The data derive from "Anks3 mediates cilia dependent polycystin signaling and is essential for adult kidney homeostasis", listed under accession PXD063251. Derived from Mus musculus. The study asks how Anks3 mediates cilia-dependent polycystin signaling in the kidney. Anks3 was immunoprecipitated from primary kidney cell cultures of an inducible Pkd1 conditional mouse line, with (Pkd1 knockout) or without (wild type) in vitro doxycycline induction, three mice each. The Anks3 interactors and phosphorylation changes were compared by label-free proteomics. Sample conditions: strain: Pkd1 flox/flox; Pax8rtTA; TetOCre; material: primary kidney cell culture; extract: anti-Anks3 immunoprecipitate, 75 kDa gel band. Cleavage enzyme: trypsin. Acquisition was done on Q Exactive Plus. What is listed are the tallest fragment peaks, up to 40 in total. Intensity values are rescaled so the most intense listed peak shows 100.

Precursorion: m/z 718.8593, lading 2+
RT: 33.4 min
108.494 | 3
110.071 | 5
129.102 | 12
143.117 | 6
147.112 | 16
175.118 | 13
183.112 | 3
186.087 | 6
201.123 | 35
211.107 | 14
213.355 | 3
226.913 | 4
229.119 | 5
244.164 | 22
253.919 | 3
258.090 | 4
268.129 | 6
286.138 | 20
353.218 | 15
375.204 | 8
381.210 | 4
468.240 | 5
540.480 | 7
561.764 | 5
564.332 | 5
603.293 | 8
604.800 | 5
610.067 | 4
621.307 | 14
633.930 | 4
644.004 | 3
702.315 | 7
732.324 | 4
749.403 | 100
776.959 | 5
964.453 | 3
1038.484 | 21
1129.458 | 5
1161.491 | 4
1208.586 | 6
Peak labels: [(147.11, "y1 +K"), (749.40, "y6"), (375.20, "y6^2"), (1038.48, "y9 +SSD"), (1208.59, "y11 +GI"), (604.80, "y11^2"), (229.12, "b2 +EV"), (286.14, "b3 +G"), (129.10, "y1-H2O"), (211.11, "b2-H2O"), (268.13, "b3-H2O"), (381.21, "b4-H2O"), (468.24, "b5-H2O"), (201.12, "a2"), (603.29, "internal-PRPHD"), (110.07, "imm(H)")]
Candidate sequences:
#1 EVGISSDPRPHDK, 0.90
Chemical formula: C60H97N19O22
Theoretical neutral mass: 1435.7056 Da
Precursor mass error: -1.0 ppm
Intensity explained: 63%
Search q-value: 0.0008
Source protein: DNA-binding protein Rfx5 (Rfx5, Q9JL61)
Location: 458-470